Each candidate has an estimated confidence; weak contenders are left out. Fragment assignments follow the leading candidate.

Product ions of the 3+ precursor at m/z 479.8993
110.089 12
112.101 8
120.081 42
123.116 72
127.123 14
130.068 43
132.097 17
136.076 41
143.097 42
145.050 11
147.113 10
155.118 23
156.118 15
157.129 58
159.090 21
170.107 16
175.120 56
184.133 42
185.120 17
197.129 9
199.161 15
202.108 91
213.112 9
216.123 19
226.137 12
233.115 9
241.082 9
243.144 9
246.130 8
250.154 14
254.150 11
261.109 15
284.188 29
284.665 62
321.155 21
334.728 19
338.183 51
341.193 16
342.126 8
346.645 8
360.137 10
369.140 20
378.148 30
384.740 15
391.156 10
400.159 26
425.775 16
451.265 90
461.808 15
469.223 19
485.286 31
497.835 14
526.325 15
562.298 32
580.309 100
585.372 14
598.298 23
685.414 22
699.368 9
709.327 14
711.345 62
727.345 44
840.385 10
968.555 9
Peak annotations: 580.309 y4; 451.265 y3; 711.345 y5; 175.120 y1; 338.183 y2; 727.345 b5; 136.076 Y immonium; 562.298 y4-H2O; 598.298 b4; 155.118 b1; 159.090 W immonium; 321.155 y2-NH3; 341.193 b2; 709.327 b5-H2O; 127.123 a1; 226.137 y3++; 840.385 y6
Shortlist:
#1 [+26.0157]-KWQEEMELYR: 85%
PTMs: an acetaldehyde adduct on the N-terminus
Monoisotopic mass: 1436.6758 Da
Intensity explained: 38%
Bonds covered: 8 of 9
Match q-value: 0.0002
Protein's organism: Homo sapiens

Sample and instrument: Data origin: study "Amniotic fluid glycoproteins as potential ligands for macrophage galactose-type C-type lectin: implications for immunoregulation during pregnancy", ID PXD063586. In terms of species, the sample is from Homo sapiens. Conditions of this sample: material: amniotic fluid. Protein cleavage by trypsin. For these measurements the instrument was Orbitrap Exploris 480.